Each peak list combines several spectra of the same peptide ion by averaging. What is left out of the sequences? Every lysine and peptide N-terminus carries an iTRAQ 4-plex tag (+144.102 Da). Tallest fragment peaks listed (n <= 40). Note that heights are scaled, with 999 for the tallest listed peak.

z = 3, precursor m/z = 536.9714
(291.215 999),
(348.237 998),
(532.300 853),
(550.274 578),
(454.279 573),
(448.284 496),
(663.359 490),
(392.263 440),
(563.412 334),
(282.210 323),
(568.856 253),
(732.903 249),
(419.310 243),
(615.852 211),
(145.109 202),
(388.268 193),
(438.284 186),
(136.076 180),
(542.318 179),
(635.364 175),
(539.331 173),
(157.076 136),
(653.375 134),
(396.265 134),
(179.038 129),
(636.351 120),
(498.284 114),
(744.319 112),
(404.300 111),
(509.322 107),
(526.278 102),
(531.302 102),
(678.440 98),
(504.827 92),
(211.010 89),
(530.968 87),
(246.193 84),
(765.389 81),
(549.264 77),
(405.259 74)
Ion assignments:
y1 +K: 291.22
y2 +K: 563.41
y2++: 282.21
y3 +D: 678.44
y4++ +L: 396.27
y6++ +YE: 542.32
y7++ +F: 615.85
b3 +SFF: 526.28
a3: 498.28
prec-H2O+++: 530.97
prec-NH3+++: 531.30
Y immonium: 136.08
tag ion: 145.11
Best hit: SFFYELDKK (99%)
Modifications: only the fixed ones | Formula: C69[13C]9H117N14[15N]3O19 | Share of listed intensity explained: 30% | Backbone bonds with an ion: 6 of 8

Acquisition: The origin of the sample is Plasmodium falciparum. Fragmentation was done with HCD.